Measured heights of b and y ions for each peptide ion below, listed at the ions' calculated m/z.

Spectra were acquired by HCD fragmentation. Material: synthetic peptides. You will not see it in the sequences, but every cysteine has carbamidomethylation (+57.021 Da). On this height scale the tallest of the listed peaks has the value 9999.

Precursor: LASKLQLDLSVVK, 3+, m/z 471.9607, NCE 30
1014.619:5776 = y9
901.535:3803 = y8
869.509:1267 = b8
773.477:3098 = y7
754.482:704 = b7
660.393:4648 = y6
650.895:9574 = y12^2+
641.398:2253 = b6
615.377:9999 = y11^2+
571.861:2676 = y10^2+
545.366:3520 = y5
435.258:2394 = b8^2+
432.282:2534 = y4
400.255:2253 = b4
345.250:1267 = y3
246.181:5068 = y2
185.128:7323 = b2
173.128:1127 = y3^2+
147.113:8871 = y1

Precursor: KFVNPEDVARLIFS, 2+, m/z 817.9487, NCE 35
1506.795:330 = y13
1359.727:2197 = y12
1260.658:3406 = y11
1156.611:330 = b10
1146.615:9999 = y10
1049.563:769 = y9
920.520:1538 = y8
830.404:549 = b7
805.493:3296 = y7
765.427:769 = b13^2+
715.377:220 = b6
706.425:1098 = y6
691.893:1538 = b12^2+
635.351:989 = b11^2+
586.335:440 = b5
578.809:989 = b10^2+
573.811:879 = y10^2+
489.282:1428 = b4
375.239:4503 = b3
276.171:2527 = b2
253.118:1648 = y2
106.050:220 = y1

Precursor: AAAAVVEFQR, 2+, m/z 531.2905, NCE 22
919.500:1200 = y8
887.462:100 = b9
848.462:2900 = y7
777.425:4599 = y6
759.404:100 = b8
678.357:9999 = y5
612.335:400 = b7
579.289:3899 = y4
495.772:200 = y9^2+
483.293:1200 = b6
460.253:1400 = y8^2+
450.246:1400 = y3
424.735:900 = y7^2+
389.216:500 = y6^2+
384.224:4499 = b5
339.682:100 = y5^2+
303.178:400 = y2
285.156:4599 = b4
214.119:2700 = b3
175.119:500 = y1
143.081:1400 = b2

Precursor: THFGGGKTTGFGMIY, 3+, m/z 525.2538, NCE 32
1279.589:500 = b13
1148.548:300 = b12
786.389:200 = b8
696.840:200 = b14^2+
685.342:300 = b7
640.298:1600 = b13^2+
574.778:1500 = b12^2+
566.279:800 = y11^2+
557.247:400 = b6
546.267:200 = b11^2+
500.225:200 = b5
472.733:300 = b10^2+
443.204:200 = b4
386.182:1899 = b3
295.165:1100 = y2
239.114:6000 = b2
182.081:9999 = y1

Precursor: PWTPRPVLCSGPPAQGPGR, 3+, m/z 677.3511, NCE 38
1392.705:1000 = y14
1251.630:700 = b11
1083.500:900 = y11
966.997:4499 = y18^2+
923.469:3200 = y10
873.957:4699 = y17^2+
836.437:3100 = y9
823.433:4499 = y16^2+
779.416:4099 = y8
682.363:9999 = y7
638.341:700 = b5
585.310:2199 = y6
514.273:1800 = y5
390.212:2800 = y8^2+
386.215:2900 = y4
341.685:800 = y7^2+
329.193:500 = y3
284.139:5297 = b2
175.119:7001 = y1